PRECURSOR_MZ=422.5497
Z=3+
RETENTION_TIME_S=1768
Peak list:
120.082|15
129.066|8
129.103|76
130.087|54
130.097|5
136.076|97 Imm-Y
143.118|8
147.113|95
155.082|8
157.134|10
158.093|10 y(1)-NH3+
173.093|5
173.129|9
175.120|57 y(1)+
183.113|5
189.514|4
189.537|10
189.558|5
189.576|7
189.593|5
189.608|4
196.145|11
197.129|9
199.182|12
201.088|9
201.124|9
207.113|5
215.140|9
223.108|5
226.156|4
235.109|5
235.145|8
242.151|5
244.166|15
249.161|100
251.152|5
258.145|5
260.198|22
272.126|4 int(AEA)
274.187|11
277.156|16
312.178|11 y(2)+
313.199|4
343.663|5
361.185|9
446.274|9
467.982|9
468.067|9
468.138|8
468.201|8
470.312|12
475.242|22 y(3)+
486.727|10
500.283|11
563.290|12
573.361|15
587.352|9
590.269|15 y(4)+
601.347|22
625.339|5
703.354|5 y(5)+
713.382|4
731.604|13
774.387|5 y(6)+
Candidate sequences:
1) KYAEALDYHR (confidence 99%)
Modifications: none; Monoisotopic mass: 1264.6200 Da; Intensity explained: 23%; Protein match: Cell division cycle protein 16 homolog (CDC16, Q13042); Protein's organism: Homo sapiens

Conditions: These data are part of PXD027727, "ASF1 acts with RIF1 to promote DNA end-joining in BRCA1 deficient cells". Sample from Homo sapiens. Sample conditions: strain: HEK293T; material: cells; genotype: SFB tag knock-in at endogenous RIF1 N-terminus; treatment: bait: SFB-RIF1; extract: chromatin fraction, tandem affinity purification. The peptides result from digestion with trypsin. Acquisition details: instrument Q Exactive HF, fragmentation HCD.